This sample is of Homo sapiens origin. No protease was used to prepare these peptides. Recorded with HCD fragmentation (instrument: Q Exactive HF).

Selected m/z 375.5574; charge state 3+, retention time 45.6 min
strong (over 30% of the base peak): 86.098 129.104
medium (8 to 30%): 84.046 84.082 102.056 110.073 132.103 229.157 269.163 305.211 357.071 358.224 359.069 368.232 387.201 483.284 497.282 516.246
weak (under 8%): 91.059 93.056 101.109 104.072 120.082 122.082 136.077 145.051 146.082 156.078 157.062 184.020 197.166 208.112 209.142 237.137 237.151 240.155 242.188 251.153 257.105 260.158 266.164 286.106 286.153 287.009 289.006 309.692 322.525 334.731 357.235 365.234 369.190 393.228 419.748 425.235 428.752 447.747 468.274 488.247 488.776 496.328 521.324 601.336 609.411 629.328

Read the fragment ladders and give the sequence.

A precursor at m/z 375.5574 with charge 3+ means a neutral mass of 1123.650 Da.

The y ions, taken from the C-terminus, build up from water plus a proton (19.018):
y1 132.103: +113.085 = L/I
y2 269.163: +137.060 = H
y3 368.232: +99.069 = V
y4 496.328: +128.096 = K
y5 609.411: +113.083 = L/I
MH+ minus the last y ion: 515.25 = a gap, not read here

b ladder, read from the N-terminal end, beginning with a proton (1.007):
b2 286.153: +285.146 = possibly E + R, or V + W (order not shown)
b3 387.201: +101.048 = T
b4 516.246: +129.045 = E
b5 629.328: +113.082 = L/I

Putting the steps together: (285.146 Da)TELKVHL. This is not a full sequence. L stands for leucine or isoleucine, which have the same mass.

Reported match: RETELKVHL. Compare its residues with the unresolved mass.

RE weighs 285.144, for the gap of 285.146.
Peptide mass: 1123.635 Da (calculated).

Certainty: secure
Marked peaks:
- 86.098: immonium L/I
- 132.103: y1
- 84.082: immonium K-NH3
- 516.246: b4
- 110.073: immonium H
- 497.282: b8^2
- 269.163: y2
- 102.056: immonium E
- 387.201: b3
- 305.211: y5^2
- 84.046: immonium E-H2O
- 368.232: y3
- 496.328: y4
- 237.137: VH internal
- 488.247: a4
- 286.153: b2
- 242.188: LK internal
- 629.328: b5
- 419.748: b7-H2O^2
- 365.234: KVH internal
- 428.752: b7^2
- 369.190: b3-H2O
- 240.155: y4-NH3^2
- 101.109: immonium K
- 609.411: y5
- 251.153: y2-H2O
- 209.142: VH-CO internal
- 601.336: a5